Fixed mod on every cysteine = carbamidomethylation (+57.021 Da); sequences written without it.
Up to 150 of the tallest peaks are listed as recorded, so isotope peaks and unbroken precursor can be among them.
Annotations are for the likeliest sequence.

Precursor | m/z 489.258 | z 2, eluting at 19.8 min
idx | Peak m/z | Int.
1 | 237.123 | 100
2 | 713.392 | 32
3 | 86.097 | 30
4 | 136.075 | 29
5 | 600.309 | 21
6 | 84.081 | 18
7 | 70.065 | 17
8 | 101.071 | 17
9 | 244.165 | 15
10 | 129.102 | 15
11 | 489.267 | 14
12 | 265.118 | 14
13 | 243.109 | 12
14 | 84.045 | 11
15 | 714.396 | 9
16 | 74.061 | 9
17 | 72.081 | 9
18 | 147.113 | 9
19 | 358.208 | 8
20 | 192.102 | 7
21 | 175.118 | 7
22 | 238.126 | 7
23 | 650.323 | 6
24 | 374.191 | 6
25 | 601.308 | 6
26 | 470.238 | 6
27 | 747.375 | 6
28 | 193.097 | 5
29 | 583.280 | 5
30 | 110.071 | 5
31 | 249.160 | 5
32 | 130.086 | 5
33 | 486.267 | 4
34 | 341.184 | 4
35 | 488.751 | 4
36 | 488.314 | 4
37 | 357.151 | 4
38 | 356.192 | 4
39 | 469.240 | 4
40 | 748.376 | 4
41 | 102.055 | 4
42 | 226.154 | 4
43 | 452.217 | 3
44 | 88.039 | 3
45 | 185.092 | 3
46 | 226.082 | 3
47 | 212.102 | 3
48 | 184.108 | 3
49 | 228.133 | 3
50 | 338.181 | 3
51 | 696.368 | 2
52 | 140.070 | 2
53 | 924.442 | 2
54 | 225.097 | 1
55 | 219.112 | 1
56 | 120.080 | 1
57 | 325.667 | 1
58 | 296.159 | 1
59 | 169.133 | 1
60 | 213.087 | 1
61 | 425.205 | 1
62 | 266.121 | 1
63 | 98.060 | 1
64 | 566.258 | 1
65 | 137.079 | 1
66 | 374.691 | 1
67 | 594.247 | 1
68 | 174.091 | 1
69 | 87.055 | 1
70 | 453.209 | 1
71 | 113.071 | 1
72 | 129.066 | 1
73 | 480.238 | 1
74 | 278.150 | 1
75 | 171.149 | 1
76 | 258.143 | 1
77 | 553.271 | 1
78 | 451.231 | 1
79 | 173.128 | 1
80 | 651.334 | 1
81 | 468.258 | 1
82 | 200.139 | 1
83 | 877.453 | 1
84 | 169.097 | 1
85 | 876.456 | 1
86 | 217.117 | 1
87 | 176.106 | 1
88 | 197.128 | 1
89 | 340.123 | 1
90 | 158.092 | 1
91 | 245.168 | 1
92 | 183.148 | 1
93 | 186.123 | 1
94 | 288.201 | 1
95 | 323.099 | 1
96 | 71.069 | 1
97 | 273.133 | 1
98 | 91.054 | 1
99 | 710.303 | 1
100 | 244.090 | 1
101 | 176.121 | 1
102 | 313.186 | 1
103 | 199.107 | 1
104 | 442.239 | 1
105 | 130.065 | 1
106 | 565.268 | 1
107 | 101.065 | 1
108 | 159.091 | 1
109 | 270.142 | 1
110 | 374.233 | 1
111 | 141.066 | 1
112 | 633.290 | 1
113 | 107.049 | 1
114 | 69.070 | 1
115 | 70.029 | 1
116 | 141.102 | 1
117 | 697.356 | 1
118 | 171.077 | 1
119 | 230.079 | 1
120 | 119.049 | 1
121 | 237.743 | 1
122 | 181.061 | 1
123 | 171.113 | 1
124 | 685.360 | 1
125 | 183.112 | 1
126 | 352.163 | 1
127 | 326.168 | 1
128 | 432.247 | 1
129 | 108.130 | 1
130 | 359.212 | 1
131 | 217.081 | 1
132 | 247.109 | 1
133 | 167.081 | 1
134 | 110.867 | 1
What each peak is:
147.113 y1 +K
244.165 y2 +P
358.208 y3 +N
486.267 y4 +Q
600.309 y5 +N
713.392 y6 +I
876.456 y7 +Y
265.118 b2 +TY
129.102 y1-H2O
130.086 y1-NH3
226.154 y2-H2O
341.184 y3-NH3
468.258 y4-H2O
469.240 y4-NH3
583.280 y5-NH3
696.368 y6-NH3
247.109 b2-H2O
74.061 a1
237.123 a2
184.108 internal NP-CO
200.139 internal IN-CO
212.102 internal NP
228.133 internal IN
243.109 internal NQ
356.192 internal INQ
357.151 internal NQN
470.238 internal INQN
70.065 imm. P
84.045 imm. Q-NH3
84.081 imm. K-NH3
86.097 imm. L/I
87.055 imm. N
101.071 imm. Q
136.075 imm. Y
71.069 imm. P iso1
137.079 imm. Y iso1
238.126 a2 iso1
245.168 y2 iso1
266.121 b2 iso1
359.212 y3 iso1
601.308 y5 iso1
714.396 y6 iso1
877.453 y7 iso1
Interpretation: TYINQNPK
Reliability: confident, 99%
PTMs: none; Chemical formula: C43H68N12O14; Matched intensity: 72%; Bonds covered: 7 of 7; Source protein: STAS domain-containing protein (MEDL_20594, A0A8S3RGW0); Protein positions: 372-379; Protein's organism: Mytilus edulis; Neutral mass: 976.501 Da; Stretches of unproven order: none

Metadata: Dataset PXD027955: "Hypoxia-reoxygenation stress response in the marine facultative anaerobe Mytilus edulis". In terms of species, the sample is from Mytilus edulis. Experimental condition: material: digestive gland mitochondria; extract: phosphoprotein enrichment; treatment: normoxic control. Digestion: trypsin. Data acquired on Q Exactive.